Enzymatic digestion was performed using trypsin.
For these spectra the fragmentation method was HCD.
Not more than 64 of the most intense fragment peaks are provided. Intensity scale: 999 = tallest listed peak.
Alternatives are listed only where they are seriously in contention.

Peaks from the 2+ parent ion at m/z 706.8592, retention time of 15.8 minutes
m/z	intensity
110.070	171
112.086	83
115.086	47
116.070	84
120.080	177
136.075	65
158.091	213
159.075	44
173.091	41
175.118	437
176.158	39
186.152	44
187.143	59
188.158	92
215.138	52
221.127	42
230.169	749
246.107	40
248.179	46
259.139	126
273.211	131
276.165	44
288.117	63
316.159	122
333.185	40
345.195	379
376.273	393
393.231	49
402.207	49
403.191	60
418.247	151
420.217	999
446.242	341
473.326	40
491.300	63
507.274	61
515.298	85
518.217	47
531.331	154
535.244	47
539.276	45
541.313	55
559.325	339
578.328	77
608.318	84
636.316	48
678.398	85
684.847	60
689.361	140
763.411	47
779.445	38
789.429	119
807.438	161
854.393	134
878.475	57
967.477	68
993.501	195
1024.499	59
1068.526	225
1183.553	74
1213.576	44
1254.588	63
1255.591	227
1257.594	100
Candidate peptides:
#1 (tmt)-DTLFTADSGTR (confident)
Calculated monoisotopic mass: 1411.7146 Da
Precursor mass error: -7.6 ppm
Bond coverage: 9 of 10
Residues whose order the peaks leave open: F4-T5
Interpreted peaks: 175.118 y_1; 276.165 y_2; 333.185 y_3; 420.217 y_4; 535.244 y_5; 854.393 y_8; 967.477 y_9; 1068.526 y_10; 345.195 b_1; 446.242 b_2; 559.325 b_3; 807.438 b_5; 878.475 b_6; 993.501 b_7; 158.091 y_1-17; 259.139 y_2-17; 316.159 y_3-17; 402.207 y_4-18; 403.191 y_4-17; 518.217 y_5-17; 541.313 b_3-18; 789.429 b_5-18; 418.247 a_2; 531.331 a_3; 779.445 a_5; 159.075 internal GT; 173.091 internal TA; 187.143 internal TL-28; 215.138 internal TL; 246.107 internal SGT; 288.117 internal TAD; 112.086 R-17 immonium; 120.080 F immonium; 230.169 cleaved tag